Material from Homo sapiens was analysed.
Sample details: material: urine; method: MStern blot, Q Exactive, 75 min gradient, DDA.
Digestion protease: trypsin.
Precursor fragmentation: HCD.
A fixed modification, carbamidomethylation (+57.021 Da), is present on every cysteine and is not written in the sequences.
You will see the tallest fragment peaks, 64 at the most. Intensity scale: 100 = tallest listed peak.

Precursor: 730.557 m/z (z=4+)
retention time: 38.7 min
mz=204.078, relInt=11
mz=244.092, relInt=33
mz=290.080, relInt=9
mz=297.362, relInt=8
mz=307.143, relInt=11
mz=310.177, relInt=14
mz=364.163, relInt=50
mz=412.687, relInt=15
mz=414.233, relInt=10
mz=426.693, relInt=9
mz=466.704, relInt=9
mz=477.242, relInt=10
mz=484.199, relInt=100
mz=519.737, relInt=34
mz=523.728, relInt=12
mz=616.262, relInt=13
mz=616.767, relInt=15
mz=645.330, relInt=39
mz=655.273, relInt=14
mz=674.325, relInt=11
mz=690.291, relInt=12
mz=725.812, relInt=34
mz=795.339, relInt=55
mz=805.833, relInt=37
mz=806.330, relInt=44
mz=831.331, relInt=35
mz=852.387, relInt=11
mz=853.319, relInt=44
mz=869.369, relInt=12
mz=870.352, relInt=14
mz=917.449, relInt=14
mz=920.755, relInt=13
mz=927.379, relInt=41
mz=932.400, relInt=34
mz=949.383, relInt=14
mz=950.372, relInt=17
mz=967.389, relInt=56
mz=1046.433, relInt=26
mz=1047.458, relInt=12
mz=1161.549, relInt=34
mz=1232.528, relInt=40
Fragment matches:
244.092: NE internal
290.080: CE internal
307.143: y2
364.163: y3
426.693: b6^2+
466.704: y8^2+
477.242: y4
484.199: b7^2+
523.728: y9^2+
616.767: y10^2+
655.273: b10^2+
690.291: y11^2+
725.812: y12^2+
795.339: y7
805.833: y13^2+
806.330: y13^2+ isotope
870.352: y14^2+
927.379: y15^2+
932.400: y8
949.383: b7-H2O
950.372: b7-NH3
967.389: b7
1046.433: y9
1232.528: y10
ID: DRKYCEDVNECAFWNHGCTLGCK
Probability: 99%
Mods: only the fixed ones | Chemical formula: C121H179N37O40S4 | Theoretical neutral mass: 2918.1993 Da | Taxon: Homo sapiens | Measured neutral mass: 2918.199 Da | Order taken from the database: D1-E6, G17-T19, C22-K23